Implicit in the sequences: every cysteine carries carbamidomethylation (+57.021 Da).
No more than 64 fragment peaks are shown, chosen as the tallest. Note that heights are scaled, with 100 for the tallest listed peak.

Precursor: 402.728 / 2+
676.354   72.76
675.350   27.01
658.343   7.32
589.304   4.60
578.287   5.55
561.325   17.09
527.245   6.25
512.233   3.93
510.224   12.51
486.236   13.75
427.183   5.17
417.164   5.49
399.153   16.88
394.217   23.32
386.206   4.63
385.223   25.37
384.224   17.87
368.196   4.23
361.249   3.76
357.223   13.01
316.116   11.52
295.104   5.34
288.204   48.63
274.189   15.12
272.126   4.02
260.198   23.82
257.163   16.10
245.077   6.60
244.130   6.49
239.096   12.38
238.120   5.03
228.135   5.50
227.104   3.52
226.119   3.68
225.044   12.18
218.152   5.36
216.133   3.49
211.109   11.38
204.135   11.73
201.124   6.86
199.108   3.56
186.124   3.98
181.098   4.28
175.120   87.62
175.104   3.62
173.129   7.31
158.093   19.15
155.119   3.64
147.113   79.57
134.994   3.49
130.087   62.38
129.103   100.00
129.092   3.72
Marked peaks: 129.10: y1-H2O+, 147.11: y1+, 676.35: y6+, 130.09: y1-NH3+, 260.20: y2+, 394.22: parent-NH3++, 561.33: y5+, 316.12: internal-DEA, 658.34: b6+, 244.13: b2+, 527.25: b5-H2O+, 417.16: internal-DEAT, 427.18: b4-NH3+, 361.25: y3+, 226.12: b2-H2O+, 227.10: b2-NH3+, 216.13: a2+
Peptide candidates:
#1 KDEATLK (98%)
Modified residues: none; Monoisotopic mass: 803.4389 Da; Cleavages seen: 5 of 6; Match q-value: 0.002; Species: Arabidopsis thaliana; Stretches of unproven order: E3-A4

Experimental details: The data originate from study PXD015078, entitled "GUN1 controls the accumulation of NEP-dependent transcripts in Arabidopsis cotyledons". The sample was taken from Arabidopsis thaliana. Sample conditions: strain: Col-0; genotype: wild type; material: seedlings (cotyledons); treatment: lincomycin; time: 6 days after sowing; extract: soluble protein fraction. Digestion of the proteins employed trypsin. The instrument was Q Exactive.